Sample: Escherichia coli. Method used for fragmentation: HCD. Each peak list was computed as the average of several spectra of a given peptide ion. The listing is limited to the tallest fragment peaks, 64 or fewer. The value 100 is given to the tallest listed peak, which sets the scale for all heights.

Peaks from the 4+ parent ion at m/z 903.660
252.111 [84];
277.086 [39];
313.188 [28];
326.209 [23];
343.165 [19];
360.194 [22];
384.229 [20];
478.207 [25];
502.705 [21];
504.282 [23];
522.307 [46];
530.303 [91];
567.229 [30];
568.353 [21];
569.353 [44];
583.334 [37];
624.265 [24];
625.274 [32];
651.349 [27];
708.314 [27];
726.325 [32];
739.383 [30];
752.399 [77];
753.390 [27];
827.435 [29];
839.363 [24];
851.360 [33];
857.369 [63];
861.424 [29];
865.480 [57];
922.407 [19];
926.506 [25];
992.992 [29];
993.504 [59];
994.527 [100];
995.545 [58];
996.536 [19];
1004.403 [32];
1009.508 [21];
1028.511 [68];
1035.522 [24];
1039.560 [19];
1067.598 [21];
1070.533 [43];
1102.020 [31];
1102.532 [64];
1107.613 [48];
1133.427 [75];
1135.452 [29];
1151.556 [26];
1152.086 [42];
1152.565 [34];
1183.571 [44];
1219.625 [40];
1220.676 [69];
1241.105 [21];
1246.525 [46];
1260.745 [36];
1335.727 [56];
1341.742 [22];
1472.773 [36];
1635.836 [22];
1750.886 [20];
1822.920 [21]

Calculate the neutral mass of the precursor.
3610.611 Da, the result of (m/z minus 1.00728) times 4.

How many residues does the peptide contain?
Residues: 29.

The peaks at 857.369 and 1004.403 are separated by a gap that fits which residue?
Gap: 147.034 | Match: methionine (M) with oxidation | Residue mass: 147.035

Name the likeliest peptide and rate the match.
HNPEFTMM[Oxidation]ELYM[Oxidation]AYADYHDLIELTESLFR
Probability: 0.98

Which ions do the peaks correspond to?
y4+ at 522.31, y5+ at 651.35, y6+ at 752.40, y7+ at 865.48, y8+ at 994.53, y9+ at 1107.61, y11+ at 1335.73, y12+ at 1472.77, y13+ at 1635.84, y14+ at 1750.89, y16++ at 992.99, y17++ at 1028.51, y18++ at 1102.02, y19++ at 1183.57, b2+ at 252.11, b4+ at 478.21, b5+ at 625.27, b6+ at 726.33, b7+ at 857.37, b8+ at 1004.40, b8++ at 502.71, b9++ at 567.23, b10+ at 1246.53, y19-CH4SO++ at 1151.56, b6-H2O+ at 708.31, b7-H2O+ at 839.36, int M[Oxidation]E at 277.09, y6+ M+1 at 753.39, y16++ M+1 at 993.50, y8+ M+1 at 995.55, y8+ M+2 at 996.54, y18++ M+1 at 1102.53

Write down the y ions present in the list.
y4, y5, y6, y7, y8, y9, y11, y12, y13, y14, y16, y17, y18 and y19.